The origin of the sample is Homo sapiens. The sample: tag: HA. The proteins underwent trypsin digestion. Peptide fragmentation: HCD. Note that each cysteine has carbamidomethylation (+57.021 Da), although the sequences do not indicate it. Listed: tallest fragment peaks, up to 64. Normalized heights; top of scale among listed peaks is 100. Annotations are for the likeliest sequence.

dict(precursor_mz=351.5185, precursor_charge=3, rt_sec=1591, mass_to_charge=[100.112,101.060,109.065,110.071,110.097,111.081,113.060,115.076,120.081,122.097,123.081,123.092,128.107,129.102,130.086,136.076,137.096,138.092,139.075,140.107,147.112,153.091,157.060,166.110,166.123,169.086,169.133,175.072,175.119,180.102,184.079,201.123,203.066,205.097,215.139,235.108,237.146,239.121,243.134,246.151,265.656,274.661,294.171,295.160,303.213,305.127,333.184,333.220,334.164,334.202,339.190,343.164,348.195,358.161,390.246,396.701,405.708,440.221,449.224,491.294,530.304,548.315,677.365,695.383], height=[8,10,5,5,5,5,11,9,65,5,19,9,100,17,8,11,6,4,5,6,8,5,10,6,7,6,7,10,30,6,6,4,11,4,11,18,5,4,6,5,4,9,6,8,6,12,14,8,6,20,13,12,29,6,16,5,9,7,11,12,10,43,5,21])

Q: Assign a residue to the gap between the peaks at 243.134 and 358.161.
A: For a gap of 115.027, the match is aspartate (D), with residue mass 115.027.

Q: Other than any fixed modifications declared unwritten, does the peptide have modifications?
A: Yes. Modification entry: acetylation on the N-terminus.

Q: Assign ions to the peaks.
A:
y1 +R: 175.119
y2 +K: 303.213
y3 +S: 390.246
y4 +T: 491.294
y4^2: 246.151
y5 +G: 548.315
y5^2: 274.661
y6 +F: 695.383
y6^2: 348.195
y7^2 +D: 405.708
y8^2 +S: 449.224
b2 +[Acetyl]-IS: 243.134
b3 +D: 358.161
y4-H2O^2: 237.146
y5-H2O: 530.304
y5-H2O^2: 265.656
y6-H2O^2: 339.190
y7-H2O^2: 396.701
y8-H2O^2: 440.221
a1: 128.107
a2: 215.139
int SD-CO: 175.072
int SD: 203.066
int FG: 205.097
imm F: 120.081

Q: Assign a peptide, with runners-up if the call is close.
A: [Acetyl]-ISDFGTSKR
Match probability: 99%

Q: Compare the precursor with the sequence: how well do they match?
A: Expected m/z 351.5172; deviation +3.6 ppm.

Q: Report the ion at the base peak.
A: The ion a1 gives the peak at m/z 128.107; it corresponds to the first residue (I), charge 1+, minus CO.